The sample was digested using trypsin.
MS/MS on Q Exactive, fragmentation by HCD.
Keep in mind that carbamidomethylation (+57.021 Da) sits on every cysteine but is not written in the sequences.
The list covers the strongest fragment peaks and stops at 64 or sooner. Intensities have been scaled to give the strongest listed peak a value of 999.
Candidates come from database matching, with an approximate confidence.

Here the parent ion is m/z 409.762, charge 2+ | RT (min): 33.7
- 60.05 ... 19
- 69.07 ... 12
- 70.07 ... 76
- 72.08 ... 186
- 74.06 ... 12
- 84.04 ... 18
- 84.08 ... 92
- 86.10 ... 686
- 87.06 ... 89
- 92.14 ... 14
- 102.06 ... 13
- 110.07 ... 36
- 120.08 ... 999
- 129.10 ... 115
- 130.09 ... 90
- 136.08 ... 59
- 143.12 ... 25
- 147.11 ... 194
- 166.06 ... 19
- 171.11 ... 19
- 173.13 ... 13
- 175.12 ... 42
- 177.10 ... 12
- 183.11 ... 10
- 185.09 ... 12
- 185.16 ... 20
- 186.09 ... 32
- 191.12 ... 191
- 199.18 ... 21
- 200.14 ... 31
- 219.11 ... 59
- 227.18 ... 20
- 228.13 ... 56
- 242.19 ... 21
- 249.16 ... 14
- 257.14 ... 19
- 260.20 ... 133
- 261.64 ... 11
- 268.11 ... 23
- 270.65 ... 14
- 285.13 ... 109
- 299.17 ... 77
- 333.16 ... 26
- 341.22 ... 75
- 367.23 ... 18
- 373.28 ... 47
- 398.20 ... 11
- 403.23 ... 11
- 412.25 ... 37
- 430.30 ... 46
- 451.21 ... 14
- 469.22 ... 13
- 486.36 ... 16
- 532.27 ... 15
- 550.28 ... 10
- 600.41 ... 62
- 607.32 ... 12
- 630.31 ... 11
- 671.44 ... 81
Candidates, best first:
* FANLLIK: 99%
Modified residues: none
Molecular formula: C40H67N9O9
Calculated mass: 817.5062 Da
Matched intensity: 77%
Cleavages seen: 6 of 6
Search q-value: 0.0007
Protein: AMP-dependent synthetase and ligase (Cthe_3124, A3DK40)
Protein positions: 65-71
Neutral mass: 817.509 Da
Fragment ions:
120.08 immonium F
86.10 immonium L/I
147.11 y1+
191.12 a2+
260.20 y2+
129.10 y1-H2O+
84.08 immonium K-NH3
130.09 y1-NH3+
87.06 immonium N
671.44 y6+
299.17 internal ANL
341.22 internal NLL
600.41 y5+
219.11 b2+
228.13 internal NL
373.28 y3+
412.25 internal ANLL
186.09 internal AN
200.14 internal NL-CO
333.16 b3+
199.18 internal LL-CO
242.19 y2-H2O+
227.18 internal LL
486.36 y4+